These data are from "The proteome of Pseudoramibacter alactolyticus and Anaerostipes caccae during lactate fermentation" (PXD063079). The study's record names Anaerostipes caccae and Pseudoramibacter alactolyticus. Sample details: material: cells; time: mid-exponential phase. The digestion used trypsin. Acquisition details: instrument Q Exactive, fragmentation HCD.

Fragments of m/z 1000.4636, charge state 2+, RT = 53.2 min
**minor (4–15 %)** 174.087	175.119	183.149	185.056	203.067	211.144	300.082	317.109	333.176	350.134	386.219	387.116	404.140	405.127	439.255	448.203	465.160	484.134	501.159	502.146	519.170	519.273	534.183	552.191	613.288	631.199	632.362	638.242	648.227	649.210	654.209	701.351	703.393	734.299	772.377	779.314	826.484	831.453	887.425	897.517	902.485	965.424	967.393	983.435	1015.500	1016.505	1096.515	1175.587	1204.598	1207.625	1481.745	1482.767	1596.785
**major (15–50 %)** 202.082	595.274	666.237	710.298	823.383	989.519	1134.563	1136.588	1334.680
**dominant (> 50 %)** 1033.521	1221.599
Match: NSDSDFISTPILDFDADK - confident, 99%
Modifications: none
Elemental formula: C87H130N20O34
Monoisotopic mass: 1998.9058 Da
Matched intensity: 73%
Ions assigned:
ion	m/z
y3 +ADK	333.18
y4 +D	448.20
y5 +F	595.27
y6 +D	710.30
y7 +L	823.38
y9 +PI	1033.52
y10 +T	1134.56
y11 +S	1221.60
y12 +I	1334.68
y13 +F	1481.75
y14 +D	1596.79
b2 +NS	202.08
b3 +D	317.11
b4 +S	404.14
b5 +D	519.17
b6 +F	666.24
b7 +I	779.31
b9 +ST	967.39
y9-H2O	1015.50
y9-NH3	1016.51
b2-NH3	185.06
b3-NH3	300.08
b4-NH3	387.12
b5-H2O	501.16
b5-NH3	502.15
b6-H2O	648.23
b6-NH3	649.21
a2	174.09
a6	638.24
int. PI-CO	183.15
int. SD	203.07
int. PI	211.14
int. SDF	350.13
int. SDSD	405.13
int. PILD	439.26
int. DSDF	465.16
int. PILDFD	701.35